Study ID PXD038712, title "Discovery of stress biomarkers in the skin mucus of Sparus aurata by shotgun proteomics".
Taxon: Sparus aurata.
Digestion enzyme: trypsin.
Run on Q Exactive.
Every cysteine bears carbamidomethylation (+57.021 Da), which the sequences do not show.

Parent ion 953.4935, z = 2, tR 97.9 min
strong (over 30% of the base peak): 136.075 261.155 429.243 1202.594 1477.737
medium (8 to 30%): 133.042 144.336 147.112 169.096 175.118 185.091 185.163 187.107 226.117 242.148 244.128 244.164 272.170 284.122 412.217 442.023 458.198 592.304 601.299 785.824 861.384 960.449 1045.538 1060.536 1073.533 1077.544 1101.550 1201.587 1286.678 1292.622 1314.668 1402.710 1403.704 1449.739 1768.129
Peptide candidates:
  ARDDFQQVIQLYPANK: firm, 99%
Modifications: none; Calculated monoisotopic mass: 1904.9745 Da; Precursor error: -1.1 ppm; Explained intensity: 71%; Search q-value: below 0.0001
What each peak is:
147.112  y1
261.155  y2
429.243  y4
592.304  y5
458.198  b4
861.384  b7
960.449  b8
1073.533  b9
1201.587  b10
601.299  b10++
1314.668  b11
1477.737  b12
244.128  y2-NH3
412.217  y4-NH3
1045.538  a9
1286.678  a11
1449.739  a12
169.096  internal PA
242.148  internal IQ
136.075  imm. Y
1202.594  b10 iso1